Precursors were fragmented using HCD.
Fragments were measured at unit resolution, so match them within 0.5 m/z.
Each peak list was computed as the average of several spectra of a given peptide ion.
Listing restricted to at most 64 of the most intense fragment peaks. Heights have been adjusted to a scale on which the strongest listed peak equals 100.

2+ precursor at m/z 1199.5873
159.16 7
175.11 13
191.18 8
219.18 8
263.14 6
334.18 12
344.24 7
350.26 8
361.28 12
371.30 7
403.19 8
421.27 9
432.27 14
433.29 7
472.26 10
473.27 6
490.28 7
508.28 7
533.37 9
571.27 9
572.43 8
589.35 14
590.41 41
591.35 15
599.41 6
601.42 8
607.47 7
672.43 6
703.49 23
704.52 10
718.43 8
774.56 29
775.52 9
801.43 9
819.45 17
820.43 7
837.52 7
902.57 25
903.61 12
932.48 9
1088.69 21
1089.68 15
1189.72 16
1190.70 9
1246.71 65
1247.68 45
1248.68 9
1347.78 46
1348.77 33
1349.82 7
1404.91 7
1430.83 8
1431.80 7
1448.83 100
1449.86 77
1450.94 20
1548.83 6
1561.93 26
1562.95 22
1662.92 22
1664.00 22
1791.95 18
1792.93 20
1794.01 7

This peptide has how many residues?
The peptide is 22 residues long.

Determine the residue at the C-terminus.
Arginine, symbol R.

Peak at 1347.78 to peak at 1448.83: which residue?
A residue mass of 101.05, that of threonine (T), matches the observed gap of 101.05.

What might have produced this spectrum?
{"AFDSSVETITTGTWQALGTAWR": "almost certain"}

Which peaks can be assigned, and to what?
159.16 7 imm W
175.11 13 y1
191.18 8 a2
219.18 8 b2
263.14 6 ?
334.18 12 b3
344.24 7 y2-NH3
350.26 8 ?
361.28 12 y2
371.30 7 ?
403.19 8 b4-H2O
421.27 9 b4
432.27 14 y3
433.29 7 ?
472.26 10 ?
473.27 6 ?
490.28 7 b5-H2O
508.28 7 b5
533.37 9 y4
571.27 9 ?
572.43 8 ?
589.35 14 b6-H2O
590.41 41 y5
591.35 15 y5+i
599.41 6 ?
601.42 8 ?
607.47 7 b6
672.43 6 ?
703.49 23 y6
704.52 10 y6+i
718.43 8 b7-H2O
774.56 29 y7
775.52 9 y7+i
801.43 9 ?
819.45 17 b8-H2O
820.43 7 ?
837.52 7 b8
902.57 25 y8
903.61 12 y8+i
932.48 9 b9-H2O
1088.69 21 y9
1089.68 15 y9+i
1189.72 16 y10
1190.70 9 ?
1246.71 65 y11
1247.68 45 y11+i
1248.68 9 ?
1347.78 46 y12
1348.77 33 y12+i
1349.82 7 ?
1404.91 7 ?
1430.83 8 y13-H2O
1431.80 7 ?
1448.83 100 y13
1449.86 77 y13+i
1450.94 20 ?
1548.83 6 ?
1561.93 26 y14
1562.95 22 y14+i
1662.92 22 y15
1664.00 22 y15+i
1791.95 18 y16
1792.93 20 y16+i
1794.01 7 ?

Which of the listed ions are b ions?
b2, b3, b4, b5, b6 and b8.

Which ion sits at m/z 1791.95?
You are looking at y16 at m/z 1791.95, which corresponds to the last 16 residues (ETITTGTWQALGTAWR), charge 1+.

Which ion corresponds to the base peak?
The identity of the m/z 1448.83 peak is y13: the last 13 residues (TTGTWQALGTAWR), charge 1+.